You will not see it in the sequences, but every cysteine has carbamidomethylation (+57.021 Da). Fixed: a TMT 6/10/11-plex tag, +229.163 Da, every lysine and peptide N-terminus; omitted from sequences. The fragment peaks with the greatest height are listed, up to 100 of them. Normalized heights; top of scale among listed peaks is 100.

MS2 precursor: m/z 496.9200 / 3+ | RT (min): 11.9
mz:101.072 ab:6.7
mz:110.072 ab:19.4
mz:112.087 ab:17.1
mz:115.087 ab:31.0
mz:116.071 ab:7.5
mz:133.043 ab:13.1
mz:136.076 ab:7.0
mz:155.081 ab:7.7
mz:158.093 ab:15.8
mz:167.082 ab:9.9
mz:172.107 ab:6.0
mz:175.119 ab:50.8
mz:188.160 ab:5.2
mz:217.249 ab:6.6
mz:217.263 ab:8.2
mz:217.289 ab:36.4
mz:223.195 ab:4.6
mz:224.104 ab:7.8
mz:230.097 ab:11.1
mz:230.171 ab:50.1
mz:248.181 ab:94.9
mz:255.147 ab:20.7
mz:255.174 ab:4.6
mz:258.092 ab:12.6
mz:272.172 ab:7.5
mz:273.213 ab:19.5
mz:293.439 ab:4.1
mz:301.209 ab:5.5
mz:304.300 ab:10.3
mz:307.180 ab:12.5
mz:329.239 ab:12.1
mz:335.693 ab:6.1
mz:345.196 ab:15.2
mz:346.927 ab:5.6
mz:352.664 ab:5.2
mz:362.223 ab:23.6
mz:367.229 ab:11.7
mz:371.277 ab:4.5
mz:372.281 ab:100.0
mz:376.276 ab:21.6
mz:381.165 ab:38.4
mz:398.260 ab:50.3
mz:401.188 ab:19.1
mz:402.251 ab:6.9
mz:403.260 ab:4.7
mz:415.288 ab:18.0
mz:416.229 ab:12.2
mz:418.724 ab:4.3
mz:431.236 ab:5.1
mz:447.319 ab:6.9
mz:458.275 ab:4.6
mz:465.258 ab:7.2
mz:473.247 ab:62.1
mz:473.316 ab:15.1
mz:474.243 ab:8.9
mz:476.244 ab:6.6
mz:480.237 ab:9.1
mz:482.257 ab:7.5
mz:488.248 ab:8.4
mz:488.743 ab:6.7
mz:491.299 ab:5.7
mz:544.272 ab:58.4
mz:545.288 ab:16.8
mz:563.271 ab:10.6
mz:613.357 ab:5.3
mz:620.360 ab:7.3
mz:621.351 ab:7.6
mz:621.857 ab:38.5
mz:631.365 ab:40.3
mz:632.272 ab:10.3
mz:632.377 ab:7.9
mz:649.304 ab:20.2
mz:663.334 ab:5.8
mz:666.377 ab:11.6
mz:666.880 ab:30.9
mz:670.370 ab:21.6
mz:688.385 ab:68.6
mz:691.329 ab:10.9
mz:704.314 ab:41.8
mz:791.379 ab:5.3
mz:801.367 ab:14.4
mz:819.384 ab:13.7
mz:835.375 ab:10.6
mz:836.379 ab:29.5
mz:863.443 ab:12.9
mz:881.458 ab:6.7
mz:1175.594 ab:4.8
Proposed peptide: ATAASGPCAGGSPR (99%)
Elemental formula: C57[13C]4H102N19[15N]O21S
Backbone bonds with an ion: 9 of 13
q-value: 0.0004
From protein: Nucleoporin NDC1 (Ndc1, Q6AXN4)
Residues: 2-15
Species: Rattus norvegicus
Residues whose order the peaks leave open: A3-S5, C8-A9, G11-S12
Matched peaks: 175.119: y1 +R, 272.172: y2 +P, 416.229: y4 +GS, 473.247: y5 +G, 704.314: y7 +CA, 352.664: y7^2+, 801.367: y8 +P, 401.188: y8^2+, 301.209: b1 +A, 402.251: b2 +T, 631.365: b5 +AAS, 688.385: b6 +G, 158.093: y1-NH3, 255.147: y2-NH3, 613.357: b5-H2O, 670.370: b6-H2O, 273.213: a1, 112.087: immonium R-NH3, 133.043: immonium C(cam), 230.171: whole tag

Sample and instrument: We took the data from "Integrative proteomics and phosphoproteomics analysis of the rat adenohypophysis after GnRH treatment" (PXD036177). The sample originates from Rattus norvegicus. Sample details: material: adenohypophysis; multiplexed conditions: negative control and GnRH (gonadorelin) treated. The digestion used trypsin. MS instrument: Q Exactive HF | fragmentation: HCD.